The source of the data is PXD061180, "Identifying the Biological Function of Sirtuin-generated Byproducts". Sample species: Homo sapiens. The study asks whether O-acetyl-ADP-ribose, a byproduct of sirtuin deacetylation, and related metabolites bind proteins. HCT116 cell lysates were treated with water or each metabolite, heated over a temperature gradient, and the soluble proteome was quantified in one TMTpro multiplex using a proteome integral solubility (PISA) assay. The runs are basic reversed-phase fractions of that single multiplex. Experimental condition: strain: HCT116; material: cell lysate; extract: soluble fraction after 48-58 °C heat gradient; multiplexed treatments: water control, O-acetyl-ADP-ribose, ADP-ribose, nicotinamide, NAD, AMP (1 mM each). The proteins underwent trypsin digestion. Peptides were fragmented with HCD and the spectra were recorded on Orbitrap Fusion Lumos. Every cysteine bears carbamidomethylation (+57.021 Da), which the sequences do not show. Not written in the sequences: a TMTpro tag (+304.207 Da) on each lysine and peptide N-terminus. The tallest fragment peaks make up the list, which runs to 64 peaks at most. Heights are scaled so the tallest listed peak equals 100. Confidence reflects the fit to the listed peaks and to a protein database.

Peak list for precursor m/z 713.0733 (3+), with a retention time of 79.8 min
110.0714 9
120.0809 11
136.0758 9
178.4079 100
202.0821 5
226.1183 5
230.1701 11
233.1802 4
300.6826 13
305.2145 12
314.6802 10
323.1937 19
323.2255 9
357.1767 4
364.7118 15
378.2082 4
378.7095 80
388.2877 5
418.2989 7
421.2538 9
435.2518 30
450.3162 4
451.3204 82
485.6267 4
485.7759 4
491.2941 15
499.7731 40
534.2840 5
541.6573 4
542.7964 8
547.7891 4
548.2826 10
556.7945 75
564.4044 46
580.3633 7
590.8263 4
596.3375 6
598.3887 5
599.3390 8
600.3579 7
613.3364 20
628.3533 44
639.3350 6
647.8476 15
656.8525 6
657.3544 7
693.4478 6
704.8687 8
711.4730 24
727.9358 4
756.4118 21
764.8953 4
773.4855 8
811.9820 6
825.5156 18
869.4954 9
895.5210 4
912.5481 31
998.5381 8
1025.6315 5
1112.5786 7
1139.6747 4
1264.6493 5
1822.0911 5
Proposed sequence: WHQLENLSNFIK
Match confidence: secure, 99%
PTMs: only the fixed ones
Formula: C87[13C]14H155N21[15N]4O25
Calculated mass: 2136.1977 Da
Mass error: +0.2 ppm
Explained intensity: 68%
Protein: Calponin-2 (CNN2, Q99439)
Residues: 82-93
Organism: Homo sapiens
Precursor neutral mass: 2136.198 Da
Peptide ends: one end was not made by the enzyme
Residues the ladder does not order: none
What each peak is: Imm-H at 110.0714; Imm-F at 120.0809; int SN at 202.0821; cleaved tag at 305.2145; b2++ at 314.6802; int LEN at 357.1767; b3++ at 378.7095; b4++ at 435.2518; y1 at 451.3204; b1 at 491.2941; b5++ at 499.7731; b6-H2O++ at 547.7891; b6-NH3++ at 548.2826; b6++ at 556.7945; y2 at 564.4044; a2 at 600.3579; b7++ at 613.3364; b2 at 628.3533; b8-H2O++ at 647.8476; b8++ at 656.8525; b8++ isotope at 657.3544; b9-H2O++ at 704.8687; y3 at 711.4730; b3 at 756.4118; y4 at 825.5156; b4 at 869.4954; y5-NH3 at 895.5210; y5 at 912.5481; b5 at 998.5381; y6 at 1025.6315; b6 at 1112.5786; y7 at 1139.6747